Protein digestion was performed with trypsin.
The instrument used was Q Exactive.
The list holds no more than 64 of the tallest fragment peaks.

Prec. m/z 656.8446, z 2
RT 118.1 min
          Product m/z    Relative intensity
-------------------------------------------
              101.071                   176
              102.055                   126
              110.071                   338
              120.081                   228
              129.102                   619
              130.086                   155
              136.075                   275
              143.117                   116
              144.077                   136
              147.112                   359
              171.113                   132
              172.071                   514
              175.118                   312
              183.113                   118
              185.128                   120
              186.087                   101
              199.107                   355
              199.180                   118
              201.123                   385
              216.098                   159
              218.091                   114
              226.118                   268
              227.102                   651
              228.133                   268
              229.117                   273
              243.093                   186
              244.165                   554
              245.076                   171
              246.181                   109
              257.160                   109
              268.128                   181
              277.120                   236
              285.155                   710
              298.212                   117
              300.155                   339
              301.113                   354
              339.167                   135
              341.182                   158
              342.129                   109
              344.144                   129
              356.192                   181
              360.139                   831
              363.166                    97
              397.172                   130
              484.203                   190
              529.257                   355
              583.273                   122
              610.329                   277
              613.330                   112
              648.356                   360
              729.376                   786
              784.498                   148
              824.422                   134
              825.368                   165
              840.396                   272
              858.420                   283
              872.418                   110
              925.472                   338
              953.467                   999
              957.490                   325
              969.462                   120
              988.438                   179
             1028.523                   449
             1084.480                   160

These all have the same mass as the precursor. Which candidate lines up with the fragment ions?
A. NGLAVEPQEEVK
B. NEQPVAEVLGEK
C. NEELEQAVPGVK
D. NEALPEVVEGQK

A fits best.

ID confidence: 0.90
Marked peaks:
mz,ion
101.071,imm. Q
102.055,imm. E
129.102,y1-H2O
130.086,y1-NH3
144.077,a2
147.112,y1
172.071,b2
246.181,y2
257.160,a3
268.128,b3-NH3
285.155,b3
300.155,internal-AVE
339.167,b4-NH3
356.192,b4
484.203,internal-EPQE
583.273,internal-PQEEV
729.376,y6
858.420,y7
957.490,y8
1028.523,y9
Likely co-fragmented peptide: IDDIRGPGEPED, charge 2, m/z 656.80; its peaks: b2 229.117, b3 344.144, y3 360.139, b5 613.330, b8 824.422, b9 953.467, y9 969.462